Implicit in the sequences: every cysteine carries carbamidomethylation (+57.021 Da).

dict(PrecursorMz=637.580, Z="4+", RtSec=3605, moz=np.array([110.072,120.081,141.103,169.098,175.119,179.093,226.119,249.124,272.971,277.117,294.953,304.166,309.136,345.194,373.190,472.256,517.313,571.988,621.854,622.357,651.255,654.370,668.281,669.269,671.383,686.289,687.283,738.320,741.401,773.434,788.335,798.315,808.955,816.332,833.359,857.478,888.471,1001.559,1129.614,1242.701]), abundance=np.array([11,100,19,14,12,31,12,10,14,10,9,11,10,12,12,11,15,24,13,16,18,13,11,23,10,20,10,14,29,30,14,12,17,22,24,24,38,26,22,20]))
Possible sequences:
  (+42.01)-HFTDGSFPAGFVLQLFSHTQLR (0.90)
Calculated monoisotopic mass: 2546.2706 Da; Matched intensity: 75%; Bond coverage: 13 of 21; Taxon: Homo sapiens; Precursor neutral mass: 2546.291 Da; Residues whose order the peaks leave open: H1-S6, G10-F11, T19-L21
Fragment ions: 110.072 -> H immonium, 120.081 -> F immonium, 141.103 -> internal PA-CO, 169.098 -> internal PA, 175.119 -> y1, 226.119 -> internal PAG, 249.124 -> internal FT, 304.166 -> internal GFV, 309.136 -> b2-H2O, 373.190 -> internal FPAG, 472.256 -> internal PAGFV, 517.313 -> y4, 571.988 -> y15^3, 621.854 -> y10^2, 622.357 -> y10^2+i, 654.370 -> y5, 669.269 -> b6-H2O, 671.383 -> y11^2, 687.283 -> b6, 741.401 -> y6, 773.434 -> y13^2, 808.955 -> y14^2, 816.332 -> b7-H2O, 857.478 -> y15^2, 888.471 -> y7, 1001.559 -> y8, 1129.614 -> y9, 1242.701 -> y10

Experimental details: In terms of species, the sample is from Homo sapiens. The protein sample was treated with trypsin for digestion. Fragmentation was done with HCD.